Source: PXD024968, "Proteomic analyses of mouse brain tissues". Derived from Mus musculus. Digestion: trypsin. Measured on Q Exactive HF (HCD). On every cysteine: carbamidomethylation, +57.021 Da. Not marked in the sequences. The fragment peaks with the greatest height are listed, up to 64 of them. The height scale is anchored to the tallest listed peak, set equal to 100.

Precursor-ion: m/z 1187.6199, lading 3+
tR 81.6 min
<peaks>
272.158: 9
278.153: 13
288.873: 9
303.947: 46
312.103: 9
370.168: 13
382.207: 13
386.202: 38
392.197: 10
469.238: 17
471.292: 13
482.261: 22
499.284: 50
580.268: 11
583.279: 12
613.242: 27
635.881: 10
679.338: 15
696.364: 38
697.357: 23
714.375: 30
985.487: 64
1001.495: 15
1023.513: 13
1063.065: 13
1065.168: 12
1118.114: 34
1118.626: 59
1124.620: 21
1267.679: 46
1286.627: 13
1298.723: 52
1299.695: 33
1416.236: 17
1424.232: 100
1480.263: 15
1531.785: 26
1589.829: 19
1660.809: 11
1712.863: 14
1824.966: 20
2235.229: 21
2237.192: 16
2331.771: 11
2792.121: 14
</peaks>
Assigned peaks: [(272.158, "b3"), (278.153, "y2"), (386.202, "b4"), (471.292, "a5"), (482.261, "b5-NH3"), (499.284, "b5"), (613.242, "internal-PSEPSD"), (696.364, "b7-H2O"), (697.357, "b7-NH3"), (714.375, "b7"), (1118.114, "y20^2"), (1267.679, "y23^2"), (1298.723, "y11"), (1424.232, "y26^2"), (1531.785, "y28^2"), (1824.966, "y16"), (2235.229, "y20")]
Call: TAVNISQPSEPSDPVTILAENVPPRIELSVEMK
Assignment confidence: 0.90
Modified residues: none; Elemental formula: C155H258N40O53S; Intensity explained: 52%; Bond coverage: 9 of 32; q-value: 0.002; Order not fixed by the main ion series: T1-V3, S6-Q7, P8-E10, P11-D13, P14-I17, L18-V22, P23-E31, M32-K33